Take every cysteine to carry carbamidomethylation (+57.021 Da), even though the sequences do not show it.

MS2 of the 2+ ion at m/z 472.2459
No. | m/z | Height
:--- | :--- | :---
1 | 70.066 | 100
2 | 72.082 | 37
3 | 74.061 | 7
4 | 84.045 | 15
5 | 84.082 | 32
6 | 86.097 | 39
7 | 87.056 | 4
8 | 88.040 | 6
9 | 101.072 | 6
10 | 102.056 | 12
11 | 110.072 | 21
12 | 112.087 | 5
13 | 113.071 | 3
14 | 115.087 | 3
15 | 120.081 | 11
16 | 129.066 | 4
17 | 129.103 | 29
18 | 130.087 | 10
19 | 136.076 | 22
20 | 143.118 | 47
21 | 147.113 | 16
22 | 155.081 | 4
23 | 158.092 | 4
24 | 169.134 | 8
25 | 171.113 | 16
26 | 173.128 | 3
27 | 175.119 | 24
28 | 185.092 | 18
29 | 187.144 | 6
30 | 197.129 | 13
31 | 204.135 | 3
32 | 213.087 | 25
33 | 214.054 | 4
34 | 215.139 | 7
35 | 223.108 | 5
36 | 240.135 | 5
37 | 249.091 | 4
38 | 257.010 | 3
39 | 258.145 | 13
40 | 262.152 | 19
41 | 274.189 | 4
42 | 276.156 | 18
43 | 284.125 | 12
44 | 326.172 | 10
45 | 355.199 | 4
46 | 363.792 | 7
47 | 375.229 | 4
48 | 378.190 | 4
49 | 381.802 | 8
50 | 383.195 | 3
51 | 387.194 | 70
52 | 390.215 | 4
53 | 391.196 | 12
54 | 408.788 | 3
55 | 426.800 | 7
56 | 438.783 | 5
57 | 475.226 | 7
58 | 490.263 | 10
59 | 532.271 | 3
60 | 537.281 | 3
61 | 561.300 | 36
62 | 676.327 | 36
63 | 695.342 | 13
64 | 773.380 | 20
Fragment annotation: 175.119 (y1 +R) | 262.152 (y2 +S) | 391.196 (y3 +E) | 490.263 (y4 +V) | 561.300 (y5 +A) | 676.327 (y6 +D) | 773.380 (y7 +P) | 387.194 (y7(2+)) | 171.113 (b2 +AV) | 383.195 (b4 +PD) | 158.092 (y1-17) | 378.190 (y7-18(2+)) | 143.118 (a2) | 355.199 (a4) | 169.134 (internal-VP-28) | 185.092 (internal-PD-28) | 197.129 (internal-VP) | 213.087 (internal-PD) | 284.125 (internal-PDA) | 70.066 (immonium P) | 72.082 (immonium V) | 84.045 (immonium E-18) | 88.040 (immonium D) | 102.056 (immonium E) | 112.087 (immonium R-17)
First choice: AVPDAVESR (prob. 99%)
Modifications: none
Elemental formula: C39H66N12O15
Calculated monoisotopic mass: 942.4771 Da
Mass error: +0.2 ppm
Bonds covered: 7 of 8
Source protein: Platelet endothelial cell adhesion molecule (PECAM1, P16284)
Position in protein: 719-727
Protein's organism: Homo sapiens

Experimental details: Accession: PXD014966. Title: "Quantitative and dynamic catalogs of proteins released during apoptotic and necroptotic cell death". Sample species: Homo sapiens. Sample conditions: time: 7 h; method: label-free. The proteins underwent trypsin digestion. Fragmentation by HCD.